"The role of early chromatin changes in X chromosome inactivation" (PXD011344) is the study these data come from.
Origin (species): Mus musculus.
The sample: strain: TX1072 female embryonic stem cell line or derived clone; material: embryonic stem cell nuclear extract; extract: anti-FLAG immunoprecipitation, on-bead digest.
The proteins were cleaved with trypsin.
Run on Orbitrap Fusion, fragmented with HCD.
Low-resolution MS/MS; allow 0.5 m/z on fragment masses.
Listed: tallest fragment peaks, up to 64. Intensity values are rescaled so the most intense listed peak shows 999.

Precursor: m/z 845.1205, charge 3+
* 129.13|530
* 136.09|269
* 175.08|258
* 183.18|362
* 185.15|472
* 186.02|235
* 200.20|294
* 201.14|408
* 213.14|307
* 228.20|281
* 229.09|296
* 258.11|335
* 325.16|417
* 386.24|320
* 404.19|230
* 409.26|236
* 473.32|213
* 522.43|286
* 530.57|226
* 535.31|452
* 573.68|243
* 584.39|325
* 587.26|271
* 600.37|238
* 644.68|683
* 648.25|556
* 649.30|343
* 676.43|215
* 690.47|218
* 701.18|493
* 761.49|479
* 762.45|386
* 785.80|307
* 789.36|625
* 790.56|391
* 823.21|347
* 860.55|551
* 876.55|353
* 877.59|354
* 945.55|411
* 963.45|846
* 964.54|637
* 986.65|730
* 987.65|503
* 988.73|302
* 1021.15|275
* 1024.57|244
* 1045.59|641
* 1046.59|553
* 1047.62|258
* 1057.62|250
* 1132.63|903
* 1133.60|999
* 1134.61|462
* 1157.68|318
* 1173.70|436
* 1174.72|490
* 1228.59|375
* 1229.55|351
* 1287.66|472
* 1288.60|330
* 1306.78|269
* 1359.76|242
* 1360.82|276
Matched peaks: y3 = 404.19, y4 = 535.31, y5 = 648.25, y6 = 761.49, y7 = 860.55, y9 = 1045.59, y10 = 1132.63, y12 = 1359.76, y14++ = 785.80, b5 = 676.43, b6 = 789.36, b7 = 876.55, b8 = 963.45, b10 = 1173.70, b10++ = 587.26, b11 = 1287.66, b11++ = 644.68, b12++ = 701.18, y1-H2O = 129.13, b8-H2O = 945.55, b8-H2O++ = 473.32, Imm-Y = 136.09, b6 isotope = 790.56, b8 isotope = 964.54, b11 isotope = 1288.60
Candidates: {"LYRNEISSPINISGQVILMEQK with an M+1 precursor": "80%", "LYRNEISSPIN[Deamidated]ISGQVILMEQK": "5%", "something else": "15%"}
Deamidation and a 13C precursor both add about 1 Da.
Protein: Kinesin-like protein KIF20B (Kif20b, Q80WE4)
Observed mass: 2532.340 Da (M+1 peak)